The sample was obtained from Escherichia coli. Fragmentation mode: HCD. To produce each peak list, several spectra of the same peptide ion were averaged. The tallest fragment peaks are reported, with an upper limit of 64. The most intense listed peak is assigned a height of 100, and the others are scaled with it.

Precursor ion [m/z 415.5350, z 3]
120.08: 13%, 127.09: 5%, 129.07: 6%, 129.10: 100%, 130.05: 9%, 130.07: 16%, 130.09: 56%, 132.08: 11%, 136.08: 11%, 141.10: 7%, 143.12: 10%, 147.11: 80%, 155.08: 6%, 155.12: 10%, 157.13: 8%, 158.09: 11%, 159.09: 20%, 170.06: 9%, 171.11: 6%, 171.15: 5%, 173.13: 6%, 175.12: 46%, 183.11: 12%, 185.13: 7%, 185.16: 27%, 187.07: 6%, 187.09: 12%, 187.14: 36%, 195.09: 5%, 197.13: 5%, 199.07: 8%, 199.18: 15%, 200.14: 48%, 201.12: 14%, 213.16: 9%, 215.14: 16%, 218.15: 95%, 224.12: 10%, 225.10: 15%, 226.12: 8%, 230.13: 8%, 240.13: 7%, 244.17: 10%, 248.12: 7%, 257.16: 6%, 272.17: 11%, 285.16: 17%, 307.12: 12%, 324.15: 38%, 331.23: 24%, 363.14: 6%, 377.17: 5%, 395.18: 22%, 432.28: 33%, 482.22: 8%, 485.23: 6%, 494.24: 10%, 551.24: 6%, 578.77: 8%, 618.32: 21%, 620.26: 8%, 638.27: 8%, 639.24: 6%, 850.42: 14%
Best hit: AWHSSS(fo)ETIAK (80%) / AWHSS(fo)SETIAK (15%)
These differ only in where the modification sits.
Protein match: Alkyl hydroperoxide reductase C (ahpC, P0AE08); Location: 81-91
Fragment annotation, taking the likeliest candidate:
* 129.10 = y1-H2O
* 218.15 = y2
* 147.11 = y1
* 130.09 = y1-NH3
* 200.14 = y2-H2O
* 432.28 = y4
* 331.23 = y3
* 395.18 = b3
* 159.09 = imm. W
* 201.12 = y2-NH3
* 850.42 = y8
* 494.24 = y9²⁺
* 230.13 = a2
* 482.22 = b4
* 578.77 = y10-NH3²⁺
* 551.24 = b5-H2O
* 485.23 = y9-H2O²⁺
* 377.17 = b3-H2O